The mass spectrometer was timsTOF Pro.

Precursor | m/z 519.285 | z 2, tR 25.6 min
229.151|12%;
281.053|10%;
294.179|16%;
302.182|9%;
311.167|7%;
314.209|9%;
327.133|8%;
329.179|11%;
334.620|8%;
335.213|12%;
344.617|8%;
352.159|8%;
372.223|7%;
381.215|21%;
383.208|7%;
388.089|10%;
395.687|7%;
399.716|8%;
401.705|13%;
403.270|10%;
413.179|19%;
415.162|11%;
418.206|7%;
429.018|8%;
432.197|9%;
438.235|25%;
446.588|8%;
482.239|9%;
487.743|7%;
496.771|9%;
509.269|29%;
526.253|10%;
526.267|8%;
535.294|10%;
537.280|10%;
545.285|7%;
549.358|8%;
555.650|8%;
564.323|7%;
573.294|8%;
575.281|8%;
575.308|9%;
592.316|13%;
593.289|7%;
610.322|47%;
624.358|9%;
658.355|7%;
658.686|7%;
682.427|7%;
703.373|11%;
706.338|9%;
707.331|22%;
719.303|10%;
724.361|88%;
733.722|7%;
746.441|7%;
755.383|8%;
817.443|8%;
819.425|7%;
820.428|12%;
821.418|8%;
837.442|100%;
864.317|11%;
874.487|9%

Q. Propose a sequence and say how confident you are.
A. {"SILNTAGSFK": "99%"}

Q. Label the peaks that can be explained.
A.
  294.179 y2+
  314.209 b3+
  329.179 int LNT
  381.215 y3+
  438.235 y4+
  509.269 y5+
  592.316 y6-H2O+
  593.289 y6-NH3+
  610.322 y6+
  706.338 y7-H2O+
  707.331 y7-NH3+
  724.361 y7+
  819.425 y8-H2O+
  820.428 y8-NH3+
  837.442 y8+

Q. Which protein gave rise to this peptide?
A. Alpha-1,4 glucan phosphorylase (A0A0D3DBJ0, Brassica oleracea), residues 922 to 931 (not unique: other genes encoding it, 1).

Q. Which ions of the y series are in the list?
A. y2, y3, y4, y5, y6, y7 and y8.

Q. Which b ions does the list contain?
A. b3.